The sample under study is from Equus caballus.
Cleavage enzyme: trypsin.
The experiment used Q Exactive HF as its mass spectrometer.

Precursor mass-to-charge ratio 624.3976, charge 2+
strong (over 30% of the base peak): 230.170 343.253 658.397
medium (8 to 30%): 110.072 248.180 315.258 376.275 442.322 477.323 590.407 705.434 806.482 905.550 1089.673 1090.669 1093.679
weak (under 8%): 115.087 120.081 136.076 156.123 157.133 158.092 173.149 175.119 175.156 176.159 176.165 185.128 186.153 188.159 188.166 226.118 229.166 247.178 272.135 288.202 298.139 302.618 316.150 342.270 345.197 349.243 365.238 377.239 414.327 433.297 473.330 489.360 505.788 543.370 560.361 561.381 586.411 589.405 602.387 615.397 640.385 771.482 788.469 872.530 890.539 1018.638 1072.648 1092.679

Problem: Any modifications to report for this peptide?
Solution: Yes, the peptide carries a TMT 6/10/11-plex tag on the N-terminus and a TMT 6/10/11-plex tag on K7.

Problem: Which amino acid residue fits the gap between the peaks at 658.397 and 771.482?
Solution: Spacing 113.085 -> leucine or isoleucine (L/I), residue mass 113.084.

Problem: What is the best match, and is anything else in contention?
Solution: [TMT6plex]-IVTDLTK[TMT6plex] [highly likely]; [TMT6plex]-LVTDLTK[TMT6plex] [less likely]

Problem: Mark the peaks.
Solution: 230.17 (intact tag); 658.40 (b4); 343.25 (b1); 590.41 (y3); 376.28 (y1); 315.26 (a1); 905.55 (y6); 442.32 (b2); 477.32 (y2); 806.48 (y5); 705.43 (y4); 543.37 (b3); 771.48 (b5); 872.53 (b6); 414.33 (a2); 316.15 (internal VTD); 640.39 (b4-H2O); 298.14 (internal VTD-H2O); 615.40 (parent-H2O++); 788.47 (y5-H2O)

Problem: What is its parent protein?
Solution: Albumin (ALB, P35747), residues 257 to 263; number of other genes with the same peptide: 2.

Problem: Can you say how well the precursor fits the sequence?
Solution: Computed m/z 624.4024, giving -7.7 ppm error.

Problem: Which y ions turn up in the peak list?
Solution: y1, y2, y3, y4, y5 and y6.